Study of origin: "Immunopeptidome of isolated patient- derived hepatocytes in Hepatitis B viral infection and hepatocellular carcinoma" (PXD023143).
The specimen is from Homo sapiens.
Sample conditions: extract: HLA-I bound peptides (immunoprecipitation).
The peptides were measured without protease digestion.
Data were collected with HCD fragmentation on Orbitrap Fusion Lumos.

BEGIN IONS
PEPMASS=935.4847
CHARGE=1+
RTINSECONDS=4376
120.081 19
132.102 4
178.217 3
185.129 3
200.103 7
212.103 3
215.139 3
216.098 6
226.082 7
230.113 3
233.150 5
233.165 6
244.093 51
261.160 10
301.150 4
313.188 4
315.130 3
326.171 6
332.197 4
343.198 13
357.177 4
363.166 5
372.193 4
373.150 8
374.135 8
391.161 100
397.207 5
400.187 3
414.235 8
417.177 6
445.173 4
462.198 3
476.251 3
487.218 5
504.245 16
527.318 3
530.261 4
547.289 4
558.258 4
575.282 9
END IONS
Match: NEFLAQTL
Confidence: 99%
Mods: none
Formula: C42H66N10O14
Calculated monoisotopic mass: 934.4760 Da
Precursor mass error: +1.5 ppm
Share of listed intensity explained: 82%
Source protein: Leukotriene A-4 hydrolase (LTA4H, P09960)
Protein positions: 501-508
Organism: Homo sapiens
Residues the ladder does not order: N1-E2
Fragment annotation: 391.161 b3; 244.093 b2; 120.081 Imm-F; 504.245 b4; 343.198 y3-H2O; 261.160 FL internal; 575.282 b5; 414.235 y4-H2O; 200.103 AQ internal; 216.098 a2; 233.165 FL-CO internal; 363.166 a3; 233.150 y2; 487.218 b4-NH3; 301.150 AQT internal; 132.102 y1; 332.197 FLA internal; 558.258 b5-NH3; 313.188 LAQ internal; 547.289 a5; 215.139 y2-H2O; 212.103 QT-H2O internal; 527.318 y5-H2O; 230.113 QT internal; 476.251 a4; 185.129 LA internal